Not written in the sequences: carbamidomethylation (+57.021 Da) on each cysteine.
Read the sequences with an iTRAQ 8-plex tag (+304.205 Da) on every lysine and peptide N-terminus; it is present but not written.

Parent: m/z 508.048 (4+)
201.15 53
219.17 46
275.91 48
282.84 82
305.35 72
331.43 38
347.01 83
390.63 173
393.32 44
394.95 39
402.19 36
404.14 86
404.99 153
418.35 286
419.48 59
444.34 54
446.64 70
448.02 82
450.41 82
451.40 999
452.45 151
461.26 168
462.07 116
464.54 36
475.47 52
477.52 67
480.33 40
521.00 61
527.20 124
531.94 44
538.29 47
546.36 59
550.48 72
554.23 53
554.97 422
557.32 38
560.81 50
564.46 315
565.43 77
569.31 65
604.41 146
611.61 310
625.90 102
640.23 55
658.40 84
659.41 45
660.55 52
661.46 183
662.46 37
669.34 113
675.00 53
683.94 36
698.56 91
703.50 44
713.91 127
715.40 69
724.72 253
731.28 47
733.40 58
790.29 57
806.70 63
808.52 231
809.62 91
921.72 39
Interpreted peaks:
451.40	y1+
564.46	y2+
282.84	y2++
347.01	y3++
554.97	y7++
611.61	y8++
713.91	y10++
806.70	y12++
418.35	b1+
475.47	b2+
604.41	b3+
661.46	b4+
808.52	b5+
404.99	b5++
921.72	b6+
461.26	b6++
569.31	b8++
625.90	b9++
669.34	b10++
733.40	b11++
724.72	b11-H2O++
419.48	b1+ 13C
452.45	y1+ 13C
565.43	y2+ 13C
662.46	b4+ 13C
809.62	b5+ 13C
Proposed sequence: IGEGFLTDLSQLK
Confidence in the match: high
Modifications: only the fixed ones
Elemental formula: C78[13C]14H153N21[15N]2O27
Intensity explained: 66%
Backbone bonds with an ion: 11 of 12
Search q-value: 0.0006
Source protein: Glycogen phosphorylase, brain form (Pygb, P53534)

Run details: Species sampled: Rattus rattus. Recorded for this sample: material: INS-1E insulinoma cells; strain: INS-1E. Enzymatic digestion was performed using trypsin. Precursors were fragmented using CID; instrument: LTQ Orbitrap Velos. Expect fragment mass errors of up to 0.5 m/z.